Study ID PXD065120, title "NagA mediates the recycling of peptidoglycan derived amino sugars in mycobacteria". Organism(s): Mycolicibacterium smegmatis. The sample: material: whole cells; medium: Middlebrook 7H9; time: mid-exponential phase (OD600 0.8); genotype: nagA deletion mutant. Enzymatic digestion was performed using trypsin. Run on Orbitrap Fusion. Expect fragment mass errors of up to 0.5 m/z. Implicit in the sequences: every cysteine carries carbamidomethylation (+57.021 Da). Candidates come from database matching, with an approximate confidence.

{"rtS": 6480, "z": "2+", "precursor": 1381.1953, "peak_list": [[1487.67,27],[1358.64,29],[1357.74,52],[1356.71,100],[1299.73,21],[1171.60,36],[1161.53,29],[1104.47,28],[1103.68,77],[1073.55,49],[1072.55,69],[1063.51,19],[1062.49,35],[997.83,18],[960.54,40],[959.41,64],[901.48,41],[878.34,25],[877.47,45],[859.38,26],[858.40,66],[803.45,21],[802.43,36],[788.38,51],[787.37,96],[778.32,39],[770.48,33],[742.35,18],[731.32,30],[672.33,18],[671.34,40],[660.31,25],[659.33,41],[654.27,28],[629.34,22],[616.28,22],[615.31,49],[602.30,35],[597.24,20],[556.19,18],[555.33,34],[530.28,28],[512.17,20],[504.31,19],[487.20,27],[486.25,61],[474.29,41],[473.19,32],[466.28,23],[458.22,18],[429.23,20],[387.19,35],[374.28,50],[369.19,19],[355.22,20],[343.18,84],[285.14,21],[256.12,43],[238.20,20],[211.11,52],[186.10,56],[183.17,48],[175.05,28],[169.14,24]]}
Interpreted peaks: y1 = 175.05 | y3 = 343.18 | y4 = 474.29 | y5 = 602.30 | y6 = 659.33 | y8 = 787.37 | y9 = 858.40 | y10 = 959.41 | y11 = 1072.55 | y12 = 1171.60 | y13 = 1299.73 | y14 = 1356.71 | y15 = 1487.67 | b2 = 186.10 | b3 = 285.14 | b7 = 671.34 | b8 = 770.48 | b10 = 1062.49 | b11 = 1161.53 | b2-NH3 = 169.14 | b7-NH3 = 654.27 | a8 = 742.35 | b7 13C = 672.33 | y8 13C = 788.38 | y9 13C = 859.38 | y10 13C = 960.54 | b10 13C = 1063.51 | y11 13C = 1073.55 | y14 13C = 1357.74
Proposed peptide: ANVPASMVEYVIMGQVLTAGAGQMPAR
Confidence: 99%
Modified residues: none | Chemical formula: C119H197N33O36S3 | Calculated monoisotopic mass: 2760.3761 Da | Bonds covered: 19 of 26 | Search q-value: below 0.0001 | Source protein: Probable acetyl-CoA acetyltransferase (MSMEG_4920, A0R1Y7)